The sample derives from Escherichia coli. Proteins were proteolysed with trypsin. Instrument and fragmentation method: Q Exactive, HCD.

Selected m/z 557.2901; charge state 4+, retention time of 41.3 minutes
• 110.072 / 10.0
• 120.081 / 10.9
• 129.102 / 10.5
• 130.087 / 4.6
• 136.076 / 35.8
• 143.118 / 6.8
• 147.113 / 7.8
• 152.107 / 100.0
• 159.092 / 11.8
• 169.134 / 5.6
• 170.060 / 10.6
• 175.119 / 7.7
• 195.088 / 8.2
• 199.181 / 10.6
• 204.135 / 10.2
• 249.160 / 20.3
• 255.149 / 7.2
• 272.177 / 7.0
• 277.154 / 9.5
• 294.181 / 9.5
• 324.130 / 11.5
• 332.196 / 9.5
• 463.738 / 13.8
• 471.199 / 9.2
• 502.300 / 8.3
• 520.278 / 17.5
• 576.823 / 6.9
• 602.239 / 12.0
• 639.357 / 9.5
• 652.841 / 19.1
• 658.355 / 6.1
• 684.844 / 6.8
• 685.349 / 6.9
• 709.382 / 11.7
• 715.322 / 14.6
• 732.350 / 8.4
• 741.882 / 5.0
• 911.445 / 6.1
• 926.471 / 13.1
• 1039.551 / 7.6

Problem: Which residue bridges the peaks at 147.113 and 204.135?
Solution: The residue mass of glycine (G) is 57.021, which matches the gap of 57.022.

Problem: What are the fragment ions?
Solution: imm. Y 136.076, internal YL-CO 249.160, y10 2+ 520.278, b6 715.322, y9 2+ 463.738, y9 926.471, b5 602.239, b3 324.130, imm. F 120.081, y1-H2O 129.102, y2 204.135, imm. H 110.072, y6 639.357, y3 332.196, internal YL 277.154, b4 471.199, y5 502.300, b2 195.088, y1 147.113, y10 1039.551, y11 2+ 576.823, y12 2+ 658.355, b7 911.445, y1-NH3 130.087

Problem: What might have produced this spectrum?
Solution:
1) GHEFMLK(+68.03)YLLGTEHGIQGK [high]

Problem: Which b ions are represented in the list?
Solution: b2, b3, b4, b5, b6 and b7.

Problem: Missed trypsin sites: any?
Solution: Zero missed sites.